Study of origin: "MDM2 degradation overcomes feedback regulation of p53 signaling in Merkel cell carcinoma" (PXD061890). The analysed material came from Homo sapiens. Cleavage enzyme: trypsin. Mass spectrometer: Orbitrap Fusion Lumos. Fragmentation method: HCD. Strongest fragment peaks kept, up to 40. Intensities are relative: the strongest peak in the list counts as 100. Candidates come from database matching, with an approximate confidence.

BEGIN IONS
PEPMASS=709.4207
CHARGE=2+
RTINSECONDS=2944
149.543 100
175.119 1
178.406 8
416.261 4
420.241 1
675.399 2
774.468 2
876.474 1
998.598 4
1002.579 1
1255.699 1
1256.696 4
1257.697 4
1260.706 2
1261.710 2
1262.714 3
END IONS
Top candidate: (tmtpro)-DAALVLDQLR
Confidence: fairly high, 90%
Also possible: -
Modifications: a TMTpro tag on the N-terminus | Formula: C56[13C]7H109N15[15N]2O19 | Monoisotopic mass: 1416.8261 Da | Precursor mass error: +0.5 ppm | From protein: Ankyrin repeat and SAM domain-containing protein 3 (ANKS3, Q6ZW76) | Precursor neutral mass: 1416.827 Da | Order not shown by the fragments: A2-L4, L6-D7, Q8-L9
Marked peaks: {"175.119": "y1+", "416.261": "y3+", "998.598": "y9+", "420.241": "b1+", "675.399": "b4+", "774.468": "b5+", "1002.579": "b7+"}